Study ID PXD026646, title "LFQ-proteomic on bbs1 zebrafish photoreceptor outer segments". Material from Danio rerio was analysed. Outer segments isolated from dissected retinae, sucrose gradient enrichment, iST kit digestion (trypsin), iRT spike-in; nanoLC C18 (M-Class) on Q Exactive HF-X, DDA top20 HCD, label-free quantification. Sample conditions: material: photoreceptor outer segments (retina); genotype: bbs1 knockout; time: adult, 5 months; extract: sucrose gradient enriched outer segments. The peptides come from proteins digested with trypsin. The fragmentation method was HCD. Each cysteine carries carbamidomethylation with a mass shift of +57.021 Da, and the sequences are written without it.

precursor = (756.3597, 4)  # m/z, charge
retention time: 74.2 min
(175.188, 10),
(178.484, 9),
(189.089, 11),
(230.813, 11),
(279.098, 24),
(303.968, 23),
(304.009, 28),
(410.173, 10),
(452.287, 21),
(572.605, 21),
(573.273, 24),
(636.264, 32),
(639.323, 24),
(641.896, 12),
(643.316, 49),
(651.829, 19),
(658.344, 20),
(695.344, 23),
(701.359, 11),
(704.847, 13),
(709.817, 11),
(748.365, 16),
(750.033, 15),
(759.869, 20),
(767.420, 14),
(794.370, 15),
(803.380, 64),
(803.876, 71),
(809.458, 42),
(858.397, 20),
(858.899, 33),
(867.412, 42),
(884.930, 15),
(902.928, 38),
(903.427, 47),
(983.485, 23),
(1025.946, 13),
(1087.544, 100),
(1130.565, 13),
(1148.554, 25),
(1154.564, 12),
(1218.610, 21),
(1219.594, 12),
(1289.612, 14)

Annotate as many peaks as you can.
639.323 -> y6; 767.420 -> y7 +K; 983.485 -> y9 +TD; 1130.565 -> y10 +F; 651.829 -> y12²⁺ +TA; 695.344 -> y13²⁺ +S; 759.869 -> y14²⁺ +E; 803.380 -> y15²⁺ +S; 867.412 -> y16²⁺ +Q; 902.928 -> y17²⁺ +A; 1025.946 -> y19²⁺ +DM; 452.287 -> b4; 809.458 -> b7 +PPY; 1087.544 -> b9 +YD; 1289.612 -> b11 +MA; 643.316 -> y12-NH3²⁺; 794.370 -> y15-H2O²⁺; 858.397 -> y16-H2O²⁺; 858.899 -> y16-NH3²⁺; 189.089 -> int ST; 279.098 -> int YD; 636.264 -> int PPYYD; 803.876 -> y15²⁺+i; 903.427 -> y17²⁺+i

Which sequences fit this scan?
#1 IPLQPPYYDMAQSESTAFTDKPNSGHK - 0.99

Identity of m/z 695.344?
Assignment for m/z 695.344: y13²⁺, i.e. the last 13 residues (STAFTDKPNSGHK), charge 2+.

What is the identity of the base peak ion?
The ion b9 accounts for m/z 1087.544: the first 9 residues (IPLQPPYYD), charge 1+.

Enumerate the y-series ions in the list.
y6, y7, y9, y10, y12, y13, y14, y15, y16, y17 and y19.